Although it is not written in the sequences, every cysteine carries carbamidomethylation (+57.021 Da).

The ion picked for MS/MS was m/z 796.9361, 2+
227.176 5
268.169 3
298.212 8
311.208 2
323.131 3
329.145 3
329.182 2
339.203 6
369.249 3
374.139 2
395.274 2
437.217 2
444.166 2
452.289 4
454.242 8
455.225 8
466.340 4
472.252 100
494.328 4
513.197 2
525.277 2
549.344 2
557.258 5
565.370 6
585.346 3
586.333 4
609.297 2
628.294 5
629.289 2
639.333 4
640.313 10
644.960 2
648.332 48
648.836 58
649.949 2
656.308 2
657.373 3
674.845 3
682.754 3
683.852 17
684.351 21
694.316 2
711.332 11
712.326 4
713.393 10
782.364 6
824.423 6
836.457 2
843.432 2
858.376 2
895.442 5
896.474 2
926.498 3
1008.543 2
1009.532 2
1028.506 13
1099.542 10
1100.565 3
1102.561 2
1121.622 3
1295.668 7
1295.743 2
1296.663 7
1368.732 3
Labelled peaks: 472.252 is y4+, 585.346 is y5+ +I, 713.393 is y7+ +GA, 1028.506 is y10+ +GEE, 1099.542 is y11+ +A, 1295.668 is y13+ +PV, 648.332 is y13++, 683.852 is y14++ +A, 227.176 is b2+ +LI, 298.212 is b3+ +A, 494.328 is b5+ +PV, 565.370 is b6+ +A, 1008.543 is b11+, 1121.622 is b12+ +I, 454.242 is y4-H2O+, 455.225 is y4-NH3+, 824.423 is y8-H2O+, 639.333 is y13-H2O++, 674.845 is y14-H2O++, 466.340 is a5+, 339.203 is APVA internal, 648.836 is y13++ 13C, 684.351 is y14++ 13C, 1296.663 is y13+ 13C
Leading candidate: LIAPVAGEEGAIPNNK (high, 90%)
Elemental formula: C70H117N19O23 | Precursor error: +0.4 ppm | Cleavages seen: 7 of 15 | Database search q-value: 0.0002 | Organism: Ovis aries | Observed mass: 1591.858 Da

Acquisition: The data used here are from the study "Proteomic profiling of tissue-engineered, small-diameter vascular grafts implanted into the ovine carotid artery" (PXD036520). Sample from Ovis aries. Proteolysis: trypsin. These spectra were measured on timsTOF Pro.